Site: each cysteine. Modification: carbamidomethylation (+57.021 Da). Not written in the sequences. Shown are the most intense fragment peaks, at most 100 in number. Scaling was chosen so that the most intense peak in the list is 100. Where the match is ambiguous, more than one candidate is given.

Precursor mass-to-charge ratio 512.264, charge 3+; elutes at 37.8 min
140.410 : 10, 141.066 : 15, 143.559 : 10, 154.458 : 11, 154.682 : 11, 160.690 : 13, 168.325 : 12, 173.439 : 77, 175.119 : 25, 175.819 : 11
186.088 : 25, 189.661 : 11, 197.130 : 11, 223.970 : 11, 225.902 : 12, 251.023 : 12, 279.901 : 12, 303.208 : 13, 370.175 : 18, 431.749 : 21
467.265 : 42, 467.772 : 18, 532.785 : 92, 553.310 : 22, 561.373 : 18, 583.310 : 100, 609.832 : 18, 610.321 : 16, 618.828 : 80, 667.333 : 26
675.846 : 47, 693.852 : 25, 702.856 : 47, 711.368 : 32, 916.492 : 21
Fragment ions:
175.12 → y1
431.75 → y8++
467.27 → y9++
532.79 → y10++
583.31 → y11++
618.83 → y12++
675.85 → y13++
711.37 → y14++
370.18 → b4
916.49 → y9-NH3
667.33 → y13-NH3++
702.86 → y14-NH3++
186.09 → int AN
What it could be:
  (+42.01)-AANATMATSGSARKR, confident, 99%
Modifications: acetylation on the N-terminus | Chemical formula: C60H107N23O22S | Explained intensity: 61% | Bond coverage: 8 of 14 | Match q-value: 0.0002 | Source protein: Eukaryotic initiation factor 4A-III (Eif4a3, Q91VC3) | Protein positions: 2-16 | Taxon: Mus musculus | Precursor neutral mass: 1533.770 Da | Residues the ladder does not order: T8-K14

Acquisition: Material from Mus musculus was analysed. Conditions of this sample: material: testis lysate; treatment: SLX/SLXL1 antibody immunoprecipitation. Enzyme used for proteolysis: trypsin. Peptides were fragmented with HCD.